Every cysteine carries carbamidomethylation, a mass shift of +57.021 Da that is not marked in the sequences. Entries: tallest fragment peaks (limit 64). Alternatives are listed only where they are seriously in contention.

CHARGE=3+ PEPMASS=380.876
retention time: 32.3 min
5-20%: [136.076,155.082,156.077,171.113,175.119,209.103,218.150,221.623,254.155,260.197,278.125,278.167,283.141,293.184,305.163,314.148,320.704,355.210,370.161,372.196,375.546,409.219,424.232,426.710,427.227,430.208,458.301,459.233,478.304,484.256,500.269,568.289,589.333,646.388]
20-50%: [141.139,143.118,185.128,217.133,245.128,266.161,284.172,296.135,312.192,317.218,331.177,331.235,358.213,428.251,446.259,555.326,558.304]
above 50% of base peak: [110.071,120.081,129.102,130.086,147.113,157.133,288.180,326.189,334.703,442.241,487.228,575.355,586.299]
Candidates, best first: {"GFT[-18.0106]AAGVLSAHK": "80%"}
Precursor neutral mass: 1139.606 Da
Fragment annotation:
| m/z | ion |
|---|---|
| 110.071 | Imm-H |
| 120.081 | Imm-F |
| 129.102 | y1-H2O |
| 130.086 | y1-NH3 |
| 147.113 | y1 |
| 221.623 | y4^2+ |
| 266.161 | y2-H2O |
| 278.125 | int(SAH-H2O) |
| 278.167 | y5^2+ |
| 283.141 | int(T[-18.0106]AAG) |
| 284.172 | y2 |
| 296.135 | int(SAH) |
| 355.210 | y3 |
| 409.219 | int(LSAH) |
| 424.232 | y4-H2O |
| 430.208 | b5 |
| 442.241 | y4 |
| 459.233 | a6 |
| 487.228 | b6 |
| 555.326 | y5 |
| 558.304 | a7 |
| 568.289 | b7-H2O |
| 586.299 | b7 |

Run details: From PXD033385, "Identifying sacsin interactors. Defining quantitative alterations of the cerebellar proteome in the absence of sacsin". The study's record names Homo sapiens and Mus musculus. Experimental condition: strain: C57BL/6; material: cerebellum; genotype: Sacs knockout; extract: whole tissue lysate (8 M urea); method: Orbitrap Exploris 480. The digestion used trypsin. Fragmentation by HCD.